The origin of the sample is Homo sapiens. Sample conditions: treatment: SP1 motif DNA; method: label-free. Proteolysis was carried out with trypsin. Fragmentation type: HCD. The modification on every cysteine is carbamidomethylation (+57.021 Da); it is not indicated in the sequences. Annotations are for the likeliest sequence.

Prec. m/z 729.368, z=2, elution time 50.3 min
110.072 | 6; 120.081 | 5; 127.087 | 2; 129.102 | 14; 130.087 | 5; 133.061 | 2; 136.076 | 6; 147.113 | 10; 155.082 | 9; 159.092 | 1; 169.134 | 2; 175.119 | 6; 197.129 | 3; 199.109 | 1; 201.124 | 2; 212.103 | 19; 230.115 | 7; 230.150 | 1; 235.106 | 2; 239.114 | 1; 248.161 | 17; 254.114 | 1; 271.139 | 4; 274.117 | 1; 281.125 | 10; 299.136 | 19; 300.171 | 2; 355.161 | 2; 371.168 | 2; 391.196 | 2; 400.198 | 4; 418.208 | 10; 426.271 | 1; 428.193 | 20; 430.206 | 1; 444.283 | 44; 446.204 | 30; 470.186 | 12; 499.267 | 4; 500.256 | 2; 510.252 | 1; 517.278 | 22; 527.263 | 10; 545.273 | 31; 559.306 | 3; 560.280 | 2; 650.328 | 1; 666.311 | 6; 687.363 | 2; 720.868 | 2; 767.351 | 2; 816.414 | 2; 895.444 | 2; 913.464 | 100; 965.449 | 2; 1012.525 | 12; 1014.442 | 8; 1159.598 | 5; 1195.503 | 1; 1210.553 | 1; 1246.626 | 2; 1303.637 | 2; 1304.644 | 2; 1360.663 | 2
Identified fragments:
| m/z | ion |
|---|---|
| 147.113 | y(1) |
| 248.161 | y(2) |
| 444.283 | y(4) |
| 559.306 | y(5) |
| 687.363 | y(6) |
| 816.414 | y(7) |
| 913.464 | y(8) |
| 1012.525 | y(9) |
| 1159.598 | y(10) |
| 1246.626 | y(11) |
| 1303.637 | y(12) |
| 1360.663 | y(13) |
| 155.082 | b(2) |
| 212.103 | b(3) |
| 299.136 | b(4) |
| 446.204 | b(5) |
| 545.273 | b(6) |
| 1014.442 | b(10) |
| 1210.553 | b(12) |
| 129.102 | y(1)-H2O |
| 130.087 | y(1)-NH3 |
| 230.150 | y(2)-H2O |
| 426.271 | y(4)-H2O |
| 400.198 | y(7)-NH3++ |
| 895.444 | y(8)-H2O |
| 281.125 | b(4)-H2O |
| 428.193 | b(5)-H2O |
| 527.263 | b(6)-H2O |
| 127.087 | a(2) |
| 271.139 | a(4) |
| 418.208 | a(5) |
| 517.278 | a(6) |
| 169.134 | internal VP-CO |
| 197.129 | internal VP |
| 201.124 | internal VT |
| 235.106 | internal SF |
| 355.161 | internal PEQ |
| 391.196 | internal GSFV |
| 470.186 | internal PEQD |
| 666.311 | internal PEQDPV |
| 120.081 | Imm-F |
| 1304.644 | y(12) M+1 |
Candidate peptides:
- PGGSFVPEQDPVTK (99%)
Modified residues: none | Molecular formula: C65H100N16O22 | Monoisotopic mass: 1456.7198 Da | Share of listed intensity explained: 89% | Backbone bonds with an ion: 12 of 13 | Stretches of unproven order: P11-V12